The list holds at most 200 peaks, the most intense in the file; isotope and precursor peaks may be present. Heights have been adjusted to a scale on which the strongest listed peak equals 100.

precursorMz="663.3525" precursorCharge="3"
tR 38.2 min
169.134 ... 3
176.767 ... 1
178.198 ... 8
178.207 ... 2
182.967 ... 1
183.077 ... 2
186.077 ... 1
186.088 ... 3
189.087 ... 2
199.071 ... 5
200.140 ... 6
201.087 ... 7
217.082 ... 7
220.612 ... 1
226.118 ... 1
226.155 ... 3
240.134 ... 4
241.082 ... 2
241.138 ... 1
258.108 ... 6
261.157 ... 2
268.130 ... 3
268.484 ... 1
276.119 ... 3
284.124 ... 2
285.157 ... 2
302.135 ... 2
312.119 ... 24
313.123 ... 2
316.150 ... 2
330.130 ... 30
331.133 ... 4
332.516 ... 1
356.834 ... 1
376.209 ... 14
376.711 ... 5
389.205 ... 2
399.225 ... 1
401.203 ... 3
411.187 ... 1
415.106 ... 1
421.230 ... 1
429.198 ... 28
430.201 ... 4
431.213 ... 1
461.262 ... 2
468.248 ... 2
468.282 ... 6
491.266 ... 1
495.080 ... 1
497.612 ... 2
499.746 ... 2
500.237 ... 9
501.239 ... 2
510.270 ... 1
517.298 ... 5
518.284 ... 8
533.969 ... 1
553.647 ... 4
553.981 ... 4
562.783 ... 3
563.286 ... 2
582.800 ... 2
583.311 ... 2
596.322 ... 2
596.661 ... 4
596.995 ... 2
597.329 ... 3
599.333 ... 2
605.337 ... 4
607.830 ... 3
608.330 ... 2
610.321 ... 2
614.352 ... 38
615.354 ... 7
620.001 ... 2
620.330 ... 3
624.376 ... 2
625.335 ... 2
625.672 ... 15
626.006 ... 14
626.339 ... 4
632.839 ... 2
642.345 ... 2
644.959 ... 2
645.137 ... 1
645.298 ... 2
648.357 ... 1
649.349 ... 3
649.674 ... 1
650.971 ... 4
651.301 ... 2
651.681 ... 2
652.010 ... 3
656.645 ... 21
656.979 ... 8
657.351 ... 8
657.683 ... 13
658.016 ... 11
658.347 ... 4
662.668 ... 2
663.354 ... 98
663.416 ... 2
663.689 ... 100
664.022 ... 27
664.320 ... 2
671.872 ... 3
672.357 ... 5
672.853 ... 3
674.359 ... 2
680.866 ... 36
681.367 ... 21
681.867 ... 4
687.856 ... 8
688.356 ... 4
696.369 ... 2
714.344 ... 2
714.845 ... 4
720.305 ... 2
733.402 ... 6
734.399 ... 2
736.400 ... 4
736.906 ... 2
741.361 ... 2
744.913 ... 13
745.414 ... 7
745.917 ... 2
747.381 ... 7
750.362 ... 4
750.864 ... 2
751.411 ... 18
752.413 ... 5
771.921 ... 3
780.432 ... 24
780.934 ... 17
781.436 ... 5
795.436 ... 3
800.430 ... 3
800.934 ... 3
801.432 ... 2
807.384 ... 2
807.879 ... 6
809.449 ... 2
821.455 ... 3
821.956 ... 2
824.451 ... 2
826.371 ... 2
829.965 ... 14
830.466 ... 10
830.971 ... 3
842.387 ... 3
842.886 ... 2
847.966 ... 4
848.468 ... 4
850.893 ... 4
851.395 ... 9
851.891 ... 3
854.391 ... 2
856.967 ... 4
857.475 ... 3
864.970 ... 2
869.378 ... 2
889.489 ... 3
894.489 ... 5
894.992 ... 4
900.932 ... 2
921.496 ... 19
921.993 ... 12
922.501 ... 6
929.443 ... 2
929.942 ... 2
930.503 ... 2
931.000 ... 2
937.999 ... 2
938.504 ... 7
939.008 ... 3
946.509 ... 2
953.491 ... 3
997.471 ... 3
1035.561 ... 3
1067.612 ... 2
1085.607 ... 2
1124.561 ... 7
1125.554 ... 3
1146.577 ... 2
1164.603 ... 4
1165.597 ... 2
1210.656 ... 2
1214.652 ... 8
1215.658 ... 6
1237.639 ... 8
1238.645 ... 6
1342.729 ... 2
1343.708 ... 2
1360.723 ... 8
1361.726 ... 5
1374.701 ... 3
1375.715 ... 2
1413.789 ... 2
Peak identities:
183.077	b2-H2O
189.087	internal-SE-CO
199.071	internal-SE-H2O
200.140	internal-AK
201.087	b2
217.082	internal-SE
226.155	internal-KP
258.108	y2-H2O
276.119	y2
285.157	internal-NGI
302.135	a3
312.119	b3-H2O
313.123	b3-H2O M+1
316.150	internal-SEV
330.130	b3
331.133	b3 M+1
376.209	y6++
376.711	y6++ M+1
389.205	y3
401.203	a4
411.187	b4-H2O
429.198	b4
430.201	b4 M+1
461.262	y8++
468.248	b9-H2O++
468.282	internal-PKLE
500.237	b5
501.239	b5 M+1
517.298	y4
518.284	y9++
553.647	y15+++
553.981	y15+++ M+1
562.783	b11++
563.286	b11++ M+1
582.800	y10++
596.661	y16+++
596.995	y16+++ M+1
597.329	y5-NH3
610.321	b6-H2O
614.352	y5
615.354	y5 M+1
625.672	y17+++
626.006	y17+++ M+1
626.339	y17+++ M+2
657.351	parent-H2O+++
657.683	parent-NH3+++
658.016	parent-NH3+++ M+1
658.347	parent-NH3+++ M+2
663.354	parent+++
663.689	parent+++ M+1
664.022	parent+++ M+2
672.357	y12-NH3++
672.853	y12-NH3++ M+1
680.866	y12++
681.367	y12++ M+1
681.867	y12++ M+2
687.856	b13++
688.356	b13++ M+1
733.402	y6-H2O
734.399	y6-H2O M+1
736.400	y13-NH3++
736.906	y13-NH3++ M+1
744.913	y13++
745.414	y13++ M+1
745.917	y13++ M+2
751.411	y6
752.413	y6 M+1
771.921	y14-NH3++
780.432	y14++
780.934	y14++ M+1
781.436	y14++ M+2
800.430	b15++
800.934	b15++ M+1
801.432	b15++ M+2
821.455	y15-NH3++
821.956	y15-NH3++ M+1
824.451	b8
829.965	y15++
830.466	y15++ M+1
830.971	y15++ M+2
847.966	b16-H2O++
848.468	b16-H2O++ M+1
856.967	b16++
857.475	b16++ M+1
894.489	y16++
894.992	y16++ M+1
921.496	b17++
921.993	b17++ M+1
922.501	b17++ M+2
937.999	y17++
953.491	b9
1035.561	y9
1124.561	b11
1164.603	y10
1165.597	y10 M+1
1237.639	b12
1238.645	b12 M+1
1343.708	y12-NH3
1360.723	y12
1361.726	y12 M+1
1374.701	b13
1375.715	b13 M+1
Putative peptide: (ac)-ASEVAKPVENGIHPKLEQ, probability 0.99
Chemical formula: C87H142N24O29 | Monoisotopic mass: 1987.0375 Da | Precursor mass error: -0.9 ppm | Share of listed intensity explained: 78% | Bonds covered: 16 of 17 | Protein match: GH3-like protein (GH3-1, Q70ZZ8)

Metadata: The sample is from Physcomitrium patens. Conditions of this sample: material: gametophore; extract: endogenous peptides. The peptides went into the measurement without being digested by a protease. MS instrument: Q Exactive HF | fragmentation: HCD.